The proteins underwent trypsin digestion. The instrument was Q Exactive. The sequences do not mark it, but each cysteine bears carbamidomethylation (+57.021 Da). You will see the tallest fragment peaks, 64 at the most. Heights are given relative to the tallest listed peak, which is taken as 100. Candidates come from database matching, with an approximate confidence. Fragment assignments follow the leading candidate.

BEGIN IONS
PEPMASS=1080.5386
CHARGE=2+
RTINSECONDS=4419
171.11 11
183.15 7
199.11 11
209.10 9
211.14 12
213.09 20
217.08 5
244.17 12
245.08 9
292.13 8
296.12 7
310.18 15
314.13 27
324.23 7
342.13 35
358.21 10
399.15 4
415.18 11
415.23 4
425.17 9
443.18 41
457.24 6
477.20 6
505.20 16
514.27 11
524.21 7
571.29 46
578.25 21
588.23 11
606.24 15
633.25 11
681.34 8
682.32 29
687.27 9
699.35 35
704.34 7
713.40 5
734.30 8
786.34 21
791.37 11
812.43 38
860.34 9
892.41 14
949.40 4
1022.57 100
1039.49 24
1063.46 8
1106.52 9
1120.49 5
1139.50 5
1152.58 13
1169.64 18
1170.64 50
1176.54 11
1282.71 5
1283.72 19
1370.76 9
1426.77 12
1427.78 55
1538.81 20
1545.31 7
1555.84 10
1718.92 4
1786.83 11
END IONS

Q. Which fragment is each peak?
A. 1022.57 y9; 571.29 y5; 443.18 b4; 812.43 y7; 342.13 int(PDE); 699.35 y6; 682.32 y6-NH3; 314.13 b3; 578.25 a5; 213.09 int(PD); 1169.64 y10; 505.20 int(PDEY); 606.24 b5; 310.18 y2; 211.14 int(PI); 1426.77 y13; 514.27 y4; 633.25 int(PDEYQ); 588.23 b5-H2O; 171.11 a2; 199.11 b2; 415.18 a4; 358.21 int(LFP); 425.17 b4-H2O; 860.34 b8-H2O; 245.08 int(DE); 292.13 int(YQ); 734.30 b6; 183.15 int(PI-CO); 324.23 int(PII); 296.12 b3-H2O; 457.24 y3; 217.08 int(DE-CO); 1120.49 b10-H2O; 1282.71 y11

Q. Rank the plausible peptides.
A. TPDEYQGSLFPIIQGGFYK - 0.99

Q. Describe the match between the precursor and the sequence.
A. The calculated value is m/z 1080.5360, and the resulting error is +2.4 ppm.